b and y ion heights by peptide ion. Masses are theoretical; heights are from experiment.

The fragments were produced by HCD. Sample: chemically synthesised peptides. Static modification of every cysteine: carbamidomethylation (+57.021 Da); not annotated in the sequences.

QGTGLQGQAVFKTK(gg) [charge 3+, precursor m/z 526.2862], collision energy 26
186.09: 200 b2
261.16: 90 y1
319.19: 40 y4(2+)
344.16: 60 b4
362.20: 110 y2
368.72: 130 y5(2+)
404.24: 30 y6(2+)
457.24: 160 b5
468.27: 50 y7(2+)
490.30: 180 y3
560.81: 90 y9(2+)
585.30: 210 b6
637.37: 999 y4
642.32: 60 b7
696.39: 70 y12(2+)
736.44: 509 y5
770.38: 130 b8
807.47: 519 y6
841.42: 180 b9
935.53: 50 y7
992.55: 70 y8

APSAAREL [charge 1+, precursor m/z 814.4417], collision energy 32
169.10: 228 b2
256.13: 400 b3
327.17: 571 b4
398.20: 514 b5
417.25: 171 y3
488.28: 114 y4
554.30: 999 b6
559.32: 200 y5
646.35: 228 y6
683.35: 657 b7
743.40: 114 y7

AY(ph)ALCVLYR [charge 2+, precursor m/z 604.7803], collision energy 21
175.12: 250 y1
315.07: 629 b2
338.18: 480 y2
386.11: 609 b3
451.27: 470 y3
499.20: 529 b4
550.33: 340 y4
569.26: 30 y8(2+)
659.23: 190 b5
710.37: 999 y5
758.29: 260 b6
823.45: 370 y6
871.38: 200 b7
894.49: 709 y7
1034.44: 120 b8
1137.52: 30 y8